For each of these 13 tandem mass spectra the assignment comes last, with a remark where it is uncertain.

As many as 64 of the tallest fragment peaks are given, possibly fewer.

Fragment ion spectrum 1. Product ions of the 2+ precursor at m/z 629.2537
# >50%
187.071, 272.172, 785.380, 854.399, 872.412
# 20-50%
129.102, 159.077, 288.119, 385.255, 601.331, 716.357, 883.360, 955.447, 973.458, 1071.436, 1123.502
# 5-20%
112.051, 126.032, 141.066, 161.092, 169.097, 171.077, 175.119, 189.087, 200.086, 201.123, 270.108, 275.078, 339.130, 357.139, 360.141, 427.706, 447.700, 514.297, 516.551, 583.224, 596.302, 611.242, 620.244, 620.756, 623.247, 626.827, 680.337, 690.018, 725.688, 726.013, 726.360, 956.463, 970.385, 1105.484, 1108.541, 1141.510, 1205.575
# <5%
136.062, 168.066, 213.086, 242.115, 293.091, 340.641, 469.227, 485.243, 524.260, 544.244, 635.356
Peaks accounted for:
175.119  y1
272.172  y2
385.255  y3
514.297  y4
601.331  y5
716.357  y6
883.360  y7
970.385  y8
1071.436  y9
187.071  b2
288.119  b3
785.380  y7-H3PO4
872.412  y8-H3PO4
973.458  y9-H3PO4
270.108  b3-H2O
357.139  b4-H2O
159.077  a2
620.244  precursor-H2O^2+
161.092  internal TS-CO
171.077  internal TS-H2O
189.087  internal TS
Proposed peptides:
1) GETSS[Phospho]DSELPR [99%]
Calculated mass: 1256.4922 Da
Precursor mass error: +0.5 ppm

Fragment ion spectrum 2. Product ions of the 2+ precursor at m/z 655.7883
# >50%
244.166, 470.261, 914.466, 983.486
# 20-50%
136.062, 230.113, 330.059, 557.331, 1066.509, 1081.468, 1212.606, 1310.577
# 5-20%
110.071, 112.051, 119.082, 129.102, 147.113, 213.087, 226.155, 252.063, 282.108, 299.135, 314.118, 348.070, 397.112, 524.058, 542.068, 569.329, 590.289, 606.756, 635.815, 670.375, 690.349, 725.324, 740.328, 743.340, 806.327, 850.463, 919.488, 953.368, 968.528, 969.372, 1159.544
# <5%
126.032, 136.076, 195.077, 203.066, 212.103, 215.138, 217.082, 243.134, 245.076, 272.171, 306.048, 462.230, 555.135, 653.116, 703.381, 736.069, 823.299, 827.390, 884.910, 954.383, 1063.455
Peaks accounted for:
147.113  y1
244.166  y2
470.261  y4
569.329  y5
670.375  y6
914.466  y8
1081.468  y9
230.113  b2
397.112  b3
129.102  y1-H2O
226.155  y2-H2O
850.463  y8-CH4SO
983.486  y9-H3PO4
1063.455  y9-H2O
212.103  b2-H2O
213.087  b2-NH3
299.135  b3-H3PO4
743.340  b7-H3PO4
823.299  b7-H2O
1310.577  precursor
Proposed peptides:
1) TQS[Phospho]PM[Oxidation]TVPEPK [99%]
Calculated mass: 1309.5625 Da
Precursor mass error: -0.4 ppm

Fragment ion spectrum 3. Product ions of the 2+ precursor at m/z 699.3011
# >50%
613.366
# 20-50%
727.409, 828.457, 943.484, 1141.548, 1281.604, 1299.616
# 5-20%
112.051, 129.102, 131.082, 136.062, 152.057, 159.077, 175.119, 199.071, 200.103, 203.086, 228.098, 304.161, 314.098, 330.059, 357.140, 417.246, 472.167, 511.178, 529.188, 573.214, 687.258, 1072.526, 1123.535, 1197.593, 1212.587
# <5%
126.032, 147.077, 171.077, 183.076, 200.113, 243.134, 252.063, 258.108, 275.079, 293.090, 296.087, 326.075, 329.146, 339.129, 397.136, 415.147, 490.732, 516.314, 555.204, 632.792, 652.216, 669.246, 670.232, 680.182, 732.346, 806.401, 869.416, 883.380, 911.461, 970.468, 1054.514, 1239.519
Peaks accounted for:
175.119  y1
304.161  y2
417.246  y3
516.314  y4
613.366  y5
727.409  y6
828.457  y7
943.484  y8
1072.526  y9
1239.519  y10
159.077  b2
326.075  b3
1054.514  y9-H2O
1141.548  y10-H3PO4
1212.587  y11-H3PO4
228.098  b3-H3PO4
357.140  b4-H3PO4
472.167  b5-H3PO4
573.214  b6-H3PO4
687.258  b7-H3PO4
883.380  b9-H3PO4
131.082  a2
243.134  internal LE
Proposed peptides:
1) SAS[Phospho]EDTNPVLER [99%]
Calculated mass: 1396.5872 Da
Precursor mass error: +0.4 ppm

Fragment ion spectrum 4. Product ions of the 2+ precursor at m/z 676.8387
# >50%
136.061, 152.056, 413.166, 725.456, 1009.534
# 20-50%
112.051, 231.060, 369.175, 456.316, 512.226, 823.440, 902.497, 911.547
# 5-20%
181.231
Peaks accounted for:
456.316  y4
823.440  y7
1009.534  y9
231.060  b2
725.456  y7-H3PO4
911.547  y9-H3PO4
413.166  b4-H2O
512.226  b5-H2O
Proposed peptides:
1) DDISVSS[Phospho]LPIVK [50%]
2) DDISVS[Phospho]SLPIVK [40%]
The peaks do not settle the modification site.

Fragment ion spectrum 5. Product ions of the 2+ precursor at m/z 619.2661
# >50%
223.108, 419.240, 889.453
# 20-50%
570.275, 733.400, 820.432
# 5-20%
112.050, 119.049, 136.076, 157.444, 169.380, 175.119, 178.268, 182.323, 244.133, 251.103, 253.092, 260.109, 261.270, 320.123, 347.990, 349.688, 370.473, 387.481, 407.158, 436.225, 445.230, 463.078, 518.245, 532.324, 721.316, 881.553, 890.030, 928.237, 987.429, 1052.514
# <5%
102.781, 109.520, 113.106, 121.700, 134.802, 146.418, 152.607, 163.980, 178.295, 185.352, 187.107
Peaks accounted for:
175.119  y1
419.240  y3
532.324  y4
733.400  y6
820.432  y7
987.429  y8
251.103  b2
889.453  y8-H3PO4
445.230  y8-H3PO4^2+
1052.514  y9-H3PO4
320.123  b3-H3PO4
407.158  b4-H3PO4
721.316  b7-H3PO4
223.108  a2
570.275  precursor-H3PO4^2+
136.076  imm Y
Proposed peptides:
1) SYS[Phospho]SNSLPFR [98%]
Calculated mass: 1236.5176 Da
Precursor mass error: +0.0 ppm

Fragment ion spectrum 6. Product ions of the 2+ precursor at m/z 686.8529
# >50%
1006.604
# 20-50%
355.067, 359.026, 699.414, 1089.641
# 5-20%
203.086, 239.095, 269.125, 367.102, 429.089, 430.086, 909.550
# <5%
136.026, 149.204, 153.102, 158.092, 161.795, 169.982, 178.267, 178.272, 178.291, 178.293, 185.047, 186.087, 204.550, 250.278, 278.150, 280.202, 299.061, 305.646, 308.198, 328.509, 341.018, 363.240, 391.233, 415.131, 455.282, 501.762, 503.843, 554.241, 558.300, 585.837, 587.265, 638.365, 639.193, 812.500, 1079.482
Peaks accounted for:
699.414  y7
812.500  y8
909.550  y9
455.282  y9^2+
1006.604  y10
186.087  b2
367.102  b3
1089.641  y11-H3PO4
269.125  b3-H3PO4
158.092  a2
308.198  internal PPI
Proposed peptides:
1) NAT[Phospho]PPIPGLGLSR [90%]
Calculated mass: 1371.6912 Da
Precursor mass error: +0.1 ppm

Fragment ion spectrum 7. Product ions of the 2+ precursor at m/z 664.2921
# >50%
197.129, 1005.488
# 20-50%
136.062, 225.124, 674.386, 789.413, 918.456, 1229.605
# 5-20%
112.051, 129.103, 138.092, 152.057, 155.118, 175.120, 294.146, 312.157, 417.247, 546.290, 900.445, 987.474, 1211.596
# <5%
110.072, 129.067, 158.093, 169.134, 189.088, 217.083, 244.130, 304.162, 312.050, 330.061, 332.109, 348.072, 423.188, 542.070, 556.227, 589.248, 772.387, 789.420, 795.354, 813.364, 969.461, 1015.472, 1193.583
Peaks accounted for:
175.120  y1
304.162  y2
417.247  y3
546.290  y4
674.386  y5
789.413  y6
918.456  y7
1005.488  y8
158.093  y1-NH3
772.387  y6-NH3
900.445  y7-H2O
987.474  y8-H2O
225.124  b2-H3PO4
312.157  b3-H3PO4
556.227  b5-H3PO4
813.364  b7-H3PO4
189.088  internal SE-CO
217.083  internal SE
244.130  internal DK
332.109  internal SED
Proposed peptides:
1) [Acetyl]-S[Phospho]ISEDKELER [95%]
Calculated mass: 1326.5704 Da
Precursor mass error: -0.6 ppm

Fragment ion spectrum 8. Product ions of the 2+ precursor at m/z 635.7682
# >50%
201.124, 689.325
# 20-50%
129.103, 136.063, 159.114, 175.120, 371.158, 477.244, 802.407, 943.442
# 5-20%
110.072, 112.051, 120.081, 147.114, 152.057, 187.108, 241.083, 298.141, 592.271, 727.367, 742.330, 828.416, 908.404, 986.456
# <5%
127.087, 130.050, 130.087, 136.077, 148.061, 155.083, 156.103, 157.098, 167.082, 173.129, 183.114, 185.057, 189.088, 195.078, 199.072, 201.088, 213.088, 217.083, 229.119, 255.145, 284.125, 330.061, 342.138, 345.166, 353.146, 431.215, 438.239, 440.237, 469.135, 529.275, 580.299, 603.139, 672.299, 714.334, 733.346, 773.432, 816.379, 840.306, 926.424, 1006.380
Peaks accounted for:
175.120  y1
477.244  y4
592.271  y5
689.325  y6
345.166  y6^2+
802.407  y7
187.108  b2
469.135  b4
672.299  y6-NH3
986.456  y9-H3PO4
371.158  b4-H3PO4
159.114  a2
201.124  internal DL-CO
213.088  internal PD
229.119  internal DL
Proposed peptides:
1) SVS[Phospho]DLPDSSQR [99%]
Calculated mass: 1269.5238 Da
Precursor mass error: -1.6 ppm

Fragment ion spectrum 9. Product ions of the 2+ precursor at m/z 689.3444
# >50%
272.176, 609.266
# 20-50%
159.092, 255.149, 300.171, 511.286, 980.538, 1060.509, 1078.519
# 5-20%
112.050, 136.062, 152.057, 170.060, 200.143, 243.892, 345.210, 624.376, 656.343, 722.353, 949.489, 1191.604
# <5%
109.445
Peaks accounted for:
345.210  y3
609.266  y5
722.353  y6
949.489  y8
1078.519  y9
1191.604  y10
300.171  b2
656.343  b5
511.286  y5-H3PO4
624.376  y6-H3PO4
980.538  y9-H3PO4
1060.509  y9-H2O
272.176  a2
159.092  imm W
Proposed peptides:
1) WLENLLPS[Phospho]PTK [95%]
Calculated mass: 1376.6741 Da
Precursor mass error: +0.1 ppm

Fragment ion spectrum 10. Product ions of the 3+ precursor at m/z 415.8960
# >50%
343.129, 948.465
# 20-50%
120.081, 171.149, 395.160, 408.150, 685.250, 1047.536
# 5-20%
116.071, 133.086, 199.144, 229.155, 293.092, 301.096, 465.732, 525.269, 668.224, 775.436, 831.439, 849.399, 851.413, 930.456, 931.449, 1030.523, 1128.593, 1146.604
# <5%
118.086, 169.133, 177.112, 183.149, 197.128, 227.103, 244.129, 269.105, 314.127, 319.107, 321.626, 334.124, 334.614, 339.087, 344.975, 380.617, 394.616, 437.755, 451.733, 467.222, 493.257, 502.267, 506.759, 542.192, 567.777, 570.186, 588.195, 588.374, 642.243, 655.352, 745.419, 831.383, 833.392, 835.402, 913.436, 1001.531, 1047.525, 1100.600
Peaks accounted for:
849.399  y7
948.465  y8
1047.536  y9
1146.604  y10
199.144  b2
831.383  y7-H2O
930.456  y8-H2O
931.449  y8-NH3
465.732  y8-H2O^2+
1128.593  y10-H2O
171.149  a2
Proposed peptides:
1) VVVVSS[Phospho]IVHAR [15%]
2) VVVVS[Phospho]SIVHAR [10%]
The peaks do not settle the modification site.

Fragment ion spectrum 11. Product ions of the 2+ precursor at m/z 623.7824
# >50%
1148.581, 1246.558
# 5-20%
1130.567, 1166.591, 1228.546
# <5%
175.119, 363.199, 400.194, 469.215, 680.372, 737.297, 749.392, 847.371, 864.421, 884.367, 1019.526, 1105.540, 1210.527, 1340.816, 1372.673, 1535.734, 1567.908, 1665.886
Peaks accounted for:
175.119  y1
363.199  y3
680.372  y6
847.371  y7
400.194  b4
737.297  b7
884.367  b8
749.392  y7-H3PO4
864.421  y8-H3PO4
469.215  b5-H3PO4
1246.558  precursor
Proposed peptides:
1) AGRDS[Phospho]GIFSTR [90%]
Calculated mass: 1245.5503 Da
Precursor mass error: -0.1 ppm

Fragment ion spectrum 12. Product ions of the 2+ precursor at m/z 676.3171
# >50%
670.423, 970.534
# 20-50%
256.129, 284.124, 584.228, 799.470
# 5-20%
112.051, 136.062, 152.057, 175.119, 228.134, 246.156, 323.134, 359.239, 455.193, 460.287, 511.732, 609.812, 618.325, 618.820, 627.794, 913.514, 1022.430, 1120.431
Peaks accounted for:
175.119  y1
246.156  y2
359.239  y3
460.287  y4
670.423  y6
799.470  y7
913.514  y8
970.534  y9
284.124  b3-H3PO4
455.193  b5-H3PO4
584.228  b6-H3PO4
Proposed peptides:
1) [Acetyl]-AS[Phospho]TGNEPLTLAR [90%]
2) [Acetyl]-AST[Phospho]GNEPLTLAR [5%]
The peaks do not settle the modification site.
Calculated mass: 1350.6181 Da
Precursor mass error: +1.2 ppm

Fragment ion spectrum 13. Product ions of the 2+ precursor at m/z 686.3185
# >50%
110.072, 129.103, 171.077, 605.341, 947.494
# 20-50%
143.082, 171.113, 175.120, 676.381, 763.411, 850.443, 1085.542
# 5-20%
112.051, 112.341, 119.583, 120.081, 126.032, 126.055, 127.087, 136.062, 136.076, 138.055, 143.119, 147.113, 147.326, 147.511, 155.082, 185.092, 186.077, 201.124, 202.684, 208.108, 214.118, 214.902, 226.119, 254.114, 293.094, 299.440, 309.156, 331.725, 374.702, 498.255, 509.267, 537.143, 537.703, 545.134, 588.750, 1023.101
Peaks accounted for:
175.120  y1
605.341  y5
676.381  y6
763.411  y7
850.443  y8
947.494  y9
171.113  b2
143.119  a2
120.081  imm F
Proposed peptides:
1) VASS[Phospho]PSSAPSVFR [85%]
2) VAS[Phospho]SPSSAPSVFR [15%]
The peaks do not settle the modification site.
Calculated mass: 1370.6231 Da
Precursor mass error: -0.5 ppm

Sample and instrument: Biological source: Exaiptasia diaphana. Proteins were proteolysed with trypsin. Fragments with a clear isotope pattern were recalculated as singly charged ions.